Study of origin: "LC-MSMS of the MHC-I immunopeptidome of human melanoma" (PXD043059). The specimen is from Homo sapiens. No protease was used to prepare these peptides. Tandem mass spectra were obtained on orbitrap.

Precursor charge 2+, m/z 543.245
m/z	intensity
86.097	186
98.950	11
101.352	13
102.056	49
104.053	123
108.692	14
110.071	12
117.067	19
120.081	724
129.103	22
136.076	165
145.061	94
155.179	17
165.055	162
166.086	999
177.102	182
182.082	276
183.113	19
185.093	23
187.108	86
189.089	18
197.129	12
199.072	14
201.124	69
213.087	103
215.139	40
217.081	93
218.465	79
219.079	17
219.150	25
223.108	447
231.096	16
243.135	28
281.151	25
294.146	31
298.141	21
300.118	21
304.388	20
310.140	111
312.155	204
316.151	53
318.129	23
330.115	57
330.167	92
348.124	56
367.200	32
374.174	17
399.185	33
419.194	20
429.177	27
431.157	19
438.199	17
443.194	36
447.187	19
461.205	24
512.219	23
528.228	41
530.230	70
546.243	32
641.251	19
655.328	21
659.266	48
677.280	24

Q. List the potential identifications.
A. ETVMSEVSGF
Confidence: near certain, 99%

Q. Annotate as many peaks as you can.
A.
y1: 166.09
immonium F: 120.08
y2: 223.11
b3-H2O: 312.16
immonium M: 104.05
y3: 310.14
b2-H2O: 213.09
SG internal: 145.06
SE internal: 217.08
b3: 330.17
VS internal: 187.11
b5-H2O: 530.23
TV internal: 201.12
MSE internal: 348.12
SEV internal: 316.15
a1: 102.06
b6-H2O: 659.27
b4-H2O: 443.19
b4: 461.21
b6: 677.28
SEV-H2O internal: 298.14
TVMS internal: 419.19
SG-CO internal: 117.07
TV-H2O internal: 183.11
VMSE internal: 447.19
SE-CO internal: 189.09
MS internal: 219.08
b2: 231.10
SE-H2O internal: 199.07

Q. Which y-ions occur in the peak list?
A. y1, y2 and y3.